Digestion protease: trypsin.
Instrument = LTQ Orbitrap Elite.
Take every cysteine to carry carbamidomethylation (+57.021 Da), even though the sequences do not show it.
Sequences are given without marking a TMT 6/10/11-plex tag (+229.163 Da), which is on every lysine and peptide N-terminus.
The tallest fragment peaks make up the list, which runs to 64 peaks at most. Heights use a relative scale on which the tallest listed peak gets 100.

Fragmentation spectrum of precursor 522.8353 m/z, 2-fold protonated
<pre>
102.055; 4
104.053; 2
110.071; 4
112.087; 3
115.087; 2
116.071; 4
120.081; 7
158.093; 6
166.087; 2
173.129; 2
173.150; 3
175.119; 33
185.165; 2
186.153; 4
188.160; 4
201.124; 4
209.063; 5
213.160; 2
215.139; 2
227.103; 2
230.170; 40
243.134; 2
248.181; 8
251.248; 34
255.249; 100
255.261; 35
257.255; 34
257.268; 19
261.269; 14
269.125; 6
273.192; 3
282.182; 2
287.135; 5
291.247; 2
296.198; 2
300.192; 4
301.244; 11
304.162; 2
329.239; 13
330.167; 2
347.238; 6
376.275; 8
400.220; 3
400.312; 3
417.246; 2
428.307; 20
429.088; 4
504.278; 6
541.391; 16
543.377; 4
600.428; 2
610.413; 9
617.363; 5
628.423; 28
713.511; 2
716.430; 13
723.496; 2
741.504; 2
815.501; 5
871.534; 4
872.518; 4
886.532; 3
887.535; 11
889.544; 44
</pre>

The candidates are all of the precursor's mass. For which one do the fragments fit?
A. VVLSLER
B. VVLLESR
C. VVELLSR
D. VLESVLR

Candidate A. For the b and y ions, the match counts are 11 for A, 7 for B, 5 for C and 3 for D.

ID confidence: 99%
Annotation: 102.055 = immonium E, 112.087 = immonium R-NH3, 158.093 = y1-NH3+, 175.119 = y1+, 230.170 = whole tag, 282.182 = int. VLS-H2O, 287.135 = y2-NH3+, 300.192 = int. VLS, 301.244 = a1+, 304.162 = y2+, 329.239 = b1+, 330.167 = int. SLE, 400.220 = y3-NH3+, 400.312 = a2+, 417.246 = y3+, 428.307 = b2+, 504.278 = y4+, 541.391 = b3+, 600.428 = a4+, 610.413 = b4-H2O+, 617.363 = y5+, 628.423 = b4+, 713.511 = a5+, 716.430 = y6+, 723.496 = b5-H2O+, 741.504 = b5+